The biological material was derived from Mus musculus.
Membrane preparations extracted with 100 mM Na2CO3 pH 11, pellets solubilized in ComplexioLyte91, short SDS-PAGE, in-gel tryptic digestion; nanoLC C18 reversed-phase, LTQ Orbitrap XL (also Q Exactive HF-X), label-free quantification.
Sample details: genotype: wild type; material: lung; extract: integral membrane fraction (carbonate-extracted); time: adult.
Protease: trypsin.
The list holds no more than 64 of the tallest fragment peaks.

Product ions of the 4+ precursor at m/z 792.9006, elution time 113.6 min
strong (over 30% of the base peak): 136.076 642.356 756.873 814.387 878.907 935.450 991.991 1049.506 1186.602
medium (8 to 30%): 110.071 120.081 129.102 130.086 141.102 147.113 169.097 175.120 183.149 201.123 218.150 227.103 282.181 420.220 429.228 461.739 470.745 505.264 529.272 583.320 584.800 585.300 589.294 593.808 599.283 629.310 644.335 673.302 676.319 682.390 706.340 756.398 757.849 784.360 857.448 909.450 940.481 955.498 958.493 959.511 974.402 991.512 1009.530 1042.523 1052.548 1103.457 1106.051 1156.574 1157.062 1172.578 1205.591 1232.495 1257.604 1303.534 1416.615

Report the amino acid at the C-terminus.
Arginine, written R.

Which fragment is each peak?
175.120 [y1 +R], 589.294 [y5], 599.283 [y10 2+], 756.873 [y13 2+ +TTL], 814.387 [y14 2+ +D], 878.907 [y15 2+ +E], 935.450 [y16 2+ +L], 991.991 [y17 2+ +I], 1049.506 [y18 2+ +D], 1106.051 [y19 2+ +L], 1156.574 [y20 2+ +T], 529.272 [b5], 642.356 [b6 +I], 756.398 [b7 +N], 857.448 [b8 +T], 429.228 [b8 2+], 958.493 [b9 +T], 1186.602 [b11 +LD], 593.808 [b11 2+], 420.220 [b8-H2O 2+], 940.481 [b9-H2O], 470.745 [b9-H2O 2+], 584.800 [b11-H2O 2+], 585.300 [b11-NH3 2+], 201.123 [internal-SI], 227.103 [internal-EP], 110.071 [H immonium]

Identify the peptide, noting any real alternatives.
RSPTSINTTLDILEDTTLGHREEPETSR, 0.99
Probable second peptide in the scan: APLAEEWDYMTMK (2+, m/z 792.86): 147.113 [y1], 169.097 [b2], 282.181 [b3], 673.302 [y5], 1103.457 [y8], 1232.495 [y9], 1303.534 [y10], 1416.615 [y11]